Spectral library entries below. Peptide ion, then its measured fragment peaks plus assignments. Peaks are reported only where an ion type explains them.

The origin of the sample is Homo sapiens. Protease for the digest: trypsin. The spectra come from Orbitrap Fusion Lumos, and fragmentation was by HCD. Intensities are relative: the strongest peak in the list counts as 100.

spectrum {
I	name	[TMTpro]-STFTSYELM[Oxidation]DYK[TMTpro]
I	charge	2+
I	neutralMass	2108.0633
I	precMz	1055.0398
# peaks
614.3835 : 100 [y_2]
1120.5483 : 61 [b_7]
451.3202 : 58 [y_1]
1432.6992 : 47 [b_10-CH4SO+i]
392.2466 : 42 [b_1]
1234.6348 : 40 [b_8+i]
1023.0413 : 37 [precursor-CH4SO^2]
729.4109 : 36 [y_3]
741.4108 : 32 [b_4]
1233.6317 : 29 [b_8]
812.4473 : 29 [y_4-CH4SO]
640.3625 : 28 [b_3]
1431.6971 : 28 [b_10-CH4SO]
493.2945 : 25 [b_2]
828.4430 : 25 [b_5]
305.2142 : 25 [whole tag]
925.5315 : 23 [y_5-CH4SO]
991.5069 : 21 [b_6]
1496.7006 : 20 [b_10+i]
612.3682 : 15 [a_3]
810.4327 : 14 [b_5-H2O]
963.5095 : 14 [a_6]
1218.6400 : 12 [y_7-CH4SO+i]
876.4462 : 12 [y_4]
1495.6934 : 11 [b_10]
973.4968 : 11 [b_6-H2O]
1217.6329 : 9 [y_7-CH4SO]
1118.5745 : 9 [y_6]
622.3521 : 8 [b_3-H2O]
1304.6714 : 8 [y_8-CH4SO]
}
Match probability: 0.99